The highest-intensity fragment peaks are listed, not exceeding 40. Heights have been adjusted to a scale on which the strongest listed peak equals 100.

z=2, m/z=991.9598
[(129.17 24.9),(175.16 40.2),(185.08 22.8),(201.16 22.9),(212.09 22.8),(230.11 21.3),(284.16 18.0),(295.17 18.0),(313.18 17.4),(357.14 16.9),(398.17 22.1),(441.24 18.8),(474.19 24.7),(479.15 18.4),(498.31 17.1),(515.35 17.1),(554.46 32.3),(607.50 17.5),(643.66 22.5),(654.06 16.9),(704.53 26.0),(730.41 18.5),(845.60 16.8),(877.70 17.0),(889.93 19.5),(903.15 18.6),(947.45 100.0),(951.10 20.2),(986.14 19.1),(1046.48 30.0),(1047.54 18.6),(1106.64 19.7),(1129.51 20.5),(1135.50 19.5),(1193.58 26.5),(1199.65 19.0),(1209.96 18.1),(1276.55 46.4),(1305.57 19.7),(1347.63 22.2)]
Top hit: GATAGTLAFM[Oxidation]VGGEDDAVER - 99%
Theoretical neutral mass: 1981.9051 Da; Mass error: -0.0 ppm; Matched intensity: 42%; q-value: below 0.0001; Taxon: Mycolicibacterium smegmatis; Neutral mass: 1981.905 Da; Order not fixed by the main ion series: G1-A2, A4-F9, G12-E14, A17-E19
Peak identities: y1 +R 175.16, y4 +AVE 474.19, y6 +DD 704.53, y9 +GGE 947.45, y10 +V 1046.48, y11 +M[Oxidation] 1193.58, y17(2+) 877.70, b2 +GA 129.17, b3 +T 230.11, b3-H2O 212.09, b6-H2O 441.24, b7-H2O 554.46, y10 M+1 1047.54

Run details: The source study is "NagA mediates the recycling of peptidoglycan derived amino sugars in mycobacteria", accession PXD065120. Sample source (organism): Mycolicibacterium smegmatis. Sample conditions: material: whole cells; medium: Middlebrook 7H9; time: mid-exponential phase (OD600 0.8); genotype: nagA deletion mutant. Proteins were cut into peptides with trypsin. Instrument = Orbitrap Fusion. Low-resolution MS/MS; allow 0.5 m/z on fragment masses.